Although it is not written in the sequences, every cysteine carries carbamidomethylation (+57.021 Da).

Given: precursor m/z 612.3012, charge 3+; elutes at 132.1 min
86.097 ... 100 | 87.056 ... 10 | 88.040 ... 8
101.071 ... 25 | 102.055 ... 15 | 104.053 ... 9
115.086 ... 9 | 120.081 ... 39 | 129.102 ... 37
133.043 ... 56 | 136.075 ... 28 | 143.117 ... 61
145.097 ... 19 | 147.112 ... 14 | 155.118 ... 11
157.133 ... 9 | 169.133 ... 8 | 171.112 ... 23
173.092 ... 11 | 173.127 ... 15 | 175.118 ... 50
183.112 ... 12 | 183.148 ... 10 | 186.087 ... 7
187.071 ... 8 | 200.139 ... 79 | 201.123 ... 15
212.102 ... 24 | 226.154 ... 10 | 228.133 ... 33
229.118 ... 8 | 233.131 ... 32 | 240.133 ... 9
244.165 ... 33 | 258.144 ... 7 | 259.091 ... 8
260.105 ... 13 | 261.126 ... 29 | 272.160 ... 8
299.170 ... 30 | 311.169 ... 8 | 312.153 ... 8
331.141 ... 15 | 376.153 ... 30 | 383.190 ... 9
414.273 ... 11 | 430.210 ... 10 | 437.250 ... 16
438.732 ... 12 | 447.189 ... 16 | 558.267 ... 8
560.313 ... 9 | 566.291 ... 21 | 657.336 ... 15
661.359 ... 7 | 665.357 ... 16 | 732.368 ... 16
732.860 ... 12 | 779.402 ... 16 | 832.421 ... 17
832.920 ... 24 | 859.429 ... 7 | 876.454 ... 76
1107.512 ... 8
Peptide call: NIAMQVAACPNVEYVR
Estimated confidence: 0.99
Alternative assignments: none found
Modifications: only the fixed ones
Elemental formula: C78H127N23O24S2
Calculated mass: 1833.8866 Da
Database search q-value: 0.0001
Order taken from the database: N1-I2, A8-C9, Y14-V15
Peak assignments:
86.097 ... 100 "immonium L/I" | 87.056 ... 10 "a1" | 88.040 ... 8 "none"
101.071 ... 25 "immonium Q" | 102.055 ... 15 "immonium E" | 104.053 ... 9 "immonium M"
115.086 ... 9 "none" | 120.081 ... 39 "none" | 129.102 ... 37 "none"
133.043 ... 56 "immonium C(cam)" | 136.075 ... 28 "immonium Y" | 143.117 ... 61 "internal VA-CO"
145.097 ... 19 "none" | 147.112 ... 14 "none" | 155.118 ... 11 "none"
157.133 ... 9 "none" | 169.133 ... 8 "none" | 171.112 ... 23 "internal VA"
173.092 ... 11 "none" | 173.127 ... 15 "none" | 175.118 ... 50 "y1"
183.112 ... 12 "none" | 183.148 ... 10 "none" | 186.087 ... 7 "none"
187.071 ... 8 "none" | 200.139 ... 79 "a2" | 201.123 ... 15 "internal VE-CO"
212.102 ... 24 "internal PN" | 226.154 ... 10 "none" | 228.133 ... 33 "b2"
229.118 ... 8 "internal VE" | 233.131 ... 32 "none" | 240.133 ... 9 "none"
244.165 ... 33 "none" | 258.144 ... 7 "none" | 259.091 ... 8 "none"
260.105 ... 13 "internal MQ" | 261.126 ... 29 "none" | 272.160 ... 8 "none"
299.170 ... 30 "b3" | 311.169 ... 8 "internal PNV" | 312.153 ... 8 "none"
331.141 ... 15 "internal AMQ" | 376.153 ... 30 "none" | 383.190 ... 9 "none"
414.273 ... 11 "none" | 430.210 ... 10 "b4" | 437.250 ... 16 "y3"
438.732 ... 12 "y7 2+" | 447.189 ... 16 "none" | 558.267 ... 8 "b5"
560.313 ... 9 "none" | 566.291 ... 21 "y4" | 657.336 ... 15 "b6"
661.359 ... 7 "none" | 665.357 ... 16 "y5" | 732.368 ... 16 "none"
732.860 ... 12 "none" | 779.402 ... 16 "y6" | 832.421 ... 17 "none"
832.920 ... 24 "none" | 859.429 ... 7 "y7-NH3" | 876.454 ... 76 "y7"
1107.512 ... 8 "y9"

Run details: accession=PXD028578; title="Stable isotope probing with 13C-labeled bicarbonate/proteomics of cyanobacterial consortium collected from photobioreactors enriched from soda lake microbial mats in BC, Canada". The sample was digested using trypsin. The fragmentation method was HCD, and the measurements were made on Q Exactive.